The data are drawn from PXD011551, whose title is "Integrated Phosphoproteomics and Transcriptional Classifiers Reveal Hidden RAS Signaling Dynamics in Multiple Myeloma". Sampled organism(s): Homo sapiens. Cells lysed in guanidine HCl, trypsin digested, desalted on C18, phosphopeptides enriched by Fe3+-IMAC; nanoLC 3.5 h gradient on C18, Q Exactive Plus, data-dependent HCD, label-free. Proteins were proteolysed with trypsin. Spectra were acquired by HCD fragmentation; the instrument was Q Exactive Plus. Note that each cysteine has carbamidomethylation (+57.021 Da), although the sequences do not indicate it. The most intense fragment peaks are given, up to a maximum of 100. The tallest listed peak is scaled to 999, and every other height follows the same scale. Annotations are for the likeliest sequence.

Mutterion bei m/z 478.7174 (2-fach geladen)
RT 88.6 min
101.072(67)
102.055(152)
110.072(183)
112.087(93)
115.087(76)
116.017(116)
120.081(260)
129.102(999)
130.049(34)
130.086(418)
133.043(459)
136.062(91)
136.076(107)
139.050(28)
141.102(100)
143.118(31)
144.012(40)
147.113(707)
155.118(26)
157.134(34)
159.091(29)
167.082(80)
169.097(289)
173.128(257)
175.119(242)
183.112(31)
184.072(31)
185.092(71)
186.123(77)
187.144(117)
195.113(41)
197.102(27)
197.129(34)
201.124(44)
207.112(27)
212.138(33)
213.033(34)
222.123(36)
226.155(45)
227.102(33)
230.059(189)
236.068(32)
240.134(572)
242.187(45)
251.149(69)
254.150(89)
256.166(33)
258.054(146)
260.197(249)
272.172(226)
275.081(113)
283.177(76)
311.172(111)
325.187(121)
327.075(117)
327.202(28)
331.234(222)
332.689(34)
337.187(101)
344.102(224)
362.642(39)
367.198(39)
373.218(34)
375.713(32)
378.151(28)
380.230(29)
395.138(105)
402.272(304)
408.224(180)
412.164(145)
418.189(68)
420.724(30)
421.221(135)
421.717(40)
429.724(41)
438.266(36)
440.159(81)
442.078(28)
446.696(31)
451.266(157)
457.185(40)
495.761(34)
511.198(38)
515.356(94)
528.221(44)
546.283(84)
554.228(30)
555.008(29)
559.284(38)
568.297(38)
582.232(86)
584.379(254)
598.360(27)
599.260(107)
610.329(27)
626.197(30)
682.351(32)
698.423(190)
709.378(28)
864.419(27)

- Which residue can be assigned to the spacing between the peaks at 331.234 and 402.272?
  Gap: 71.038 | Match: alanine (A) | Residue mass: 71.037

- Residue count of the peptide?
  8 residues.

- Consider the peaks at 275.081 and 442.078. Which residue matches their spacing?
  Gap: 166.997 | Match: serine (S) with phosphorylation | Residue mass: 166.998

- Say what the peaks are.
  y1 +K: 147.113
y2 +L: 260.197
y3 +A: 331.234
y4 +A: 402.272
y5 +I: 515.356
y6 +S[Phospho]: 682.351
b2 +CN: 275.081
b3 +S[Phospho]: 442.078
b5 +IA: 626.197
y1-H2O: 129.102
y1-NH3: 130.086
y2-H2O: 242.187
y6-H3PO4: 584.379
y7-H3PO4: 698.423
b2-NH3: 258.054
b3-H3PO4: 344.102
b4-H3PO4: 457.185
b5-H3PO4: 528.221
b6-H3PO4: 599.260
a1: 133.043
precursor-H3PO4(2+): 429.724
IAA internal: 256.166

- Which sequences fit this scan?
  CNS[Phospho]IAALK
Estimated confidence: very high, 99%
Could also be: none

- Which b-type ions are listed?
  b2, b3 and b5.